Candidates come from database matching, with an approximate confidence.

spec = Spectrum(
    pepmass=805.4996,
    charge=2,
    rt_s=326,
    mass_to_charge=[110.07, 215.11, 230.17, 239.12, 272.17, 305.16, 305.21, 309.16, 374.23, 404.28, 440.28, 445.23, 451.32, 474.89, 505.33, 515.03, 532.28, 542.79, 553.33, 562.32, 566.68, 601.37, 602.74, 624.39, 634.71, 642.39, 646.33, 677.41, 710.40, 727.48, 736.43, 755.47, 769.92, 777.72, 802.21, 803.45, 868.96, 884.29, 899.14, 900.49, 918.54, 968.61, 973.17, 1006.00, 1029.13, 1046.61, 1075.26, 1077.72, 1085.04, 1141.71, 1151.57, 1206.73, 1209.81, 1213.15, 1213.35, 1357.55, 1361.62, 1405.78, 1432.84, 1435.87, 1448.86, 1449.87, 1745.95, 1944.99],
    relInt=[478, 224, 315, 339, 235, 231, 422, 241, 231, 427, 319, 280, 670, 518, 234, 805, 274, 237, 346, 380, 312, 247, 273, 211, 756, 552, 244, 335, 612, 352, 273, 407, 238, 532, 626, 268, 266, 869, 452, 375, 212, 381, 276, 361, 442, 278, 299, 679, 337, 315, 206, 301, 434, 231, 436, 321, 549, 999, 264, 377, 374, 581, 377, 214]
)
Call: [TMTpro]-VTHLYQLK[TMTpro] (0.99)
Theoretical neutral mass: 1608.9849 Da
Share of listed intensity explained: 21%
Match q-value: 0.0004
Source protein: Vacuolar protein sorting-associated protein 11 homolog (VPS11, Q9H270)
Residues: 87-94
Precursor neutral mass: 1608.985 Da
Matched peaks: imm H at 110.07, tag ion at 305.21, b1 at 404.28, y1 at 451.32, b2 at 505.33, y6++ at 553.33, b3-H2O at 624.39, b3 at 642.39, a4 at 727.48, b4 at 755.47, b5 at 918.54, y5 at 968.61, b6 at 1046.61, y7 at 1206.73

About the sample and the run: The sample originates from Homo sapiens. Sample details: run type: fraction series; material: spinal cord tissue; extract: high-pH reversed-phase peptide fraction; fraction: 28. The digesting enzyme was trypsin. The measurements used Orbitrap Astral as the mass spectrometer and HCD for fragmentation.